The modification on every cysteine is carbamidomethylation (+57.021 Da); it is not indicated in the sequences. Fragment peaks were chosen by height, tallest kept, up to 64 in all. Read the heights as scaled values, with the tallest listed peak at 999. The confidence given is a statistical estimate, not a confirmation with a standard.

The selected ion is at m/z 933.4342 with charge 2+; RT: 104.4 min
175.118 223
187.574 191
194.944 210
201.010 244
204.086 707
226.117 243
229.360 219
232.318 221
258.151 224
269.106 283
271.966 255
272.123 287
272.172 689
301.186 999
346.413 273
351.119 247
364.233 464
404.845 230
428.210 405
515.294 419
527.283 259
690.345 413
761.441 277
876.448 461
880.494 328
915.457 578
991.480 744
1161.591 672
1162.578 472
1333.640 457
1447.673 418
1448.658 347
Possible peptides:
1. VGDFNGDGIDDFVSGVPR (confident, 99%)
PTMs: none; Calculated mass: 1864.8592 Da; Error: -2.8 ppm; Intensity explained: 37%; Protein's organism: Homo sapiens; Observed mass: 1864.854 Da; Specificity: one end was not made by the enzyme
Annotation: y(1) (175.118); b(3) (272.123); y(2) (272.172); y(5) (515.294); y(7) (761.441); y(8) (876.448); y(9) (991.480); y(11) (1161.591); y(13) (1333.640); y(14) (1447.673)

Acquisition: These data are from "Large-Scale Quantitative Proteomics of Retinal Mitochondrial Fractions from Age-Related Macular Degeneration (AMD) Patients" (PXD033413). The sample derives from Homo sapiens. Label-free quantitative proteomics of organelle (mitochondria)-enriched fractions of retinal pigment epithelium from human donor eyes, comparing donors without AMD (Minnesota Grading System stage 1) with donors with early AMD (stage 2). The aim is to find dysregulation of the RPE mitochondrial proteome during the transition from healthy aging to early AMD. Recorded for this sample: material: retinal pigment epithelium, organelle-enriched fraction; clinical group: early AMD (Minnesota Grading System stage 2). The proteins were cleaved with trypsin. Spectra were acquired on Orbitrap Fusion Lumos.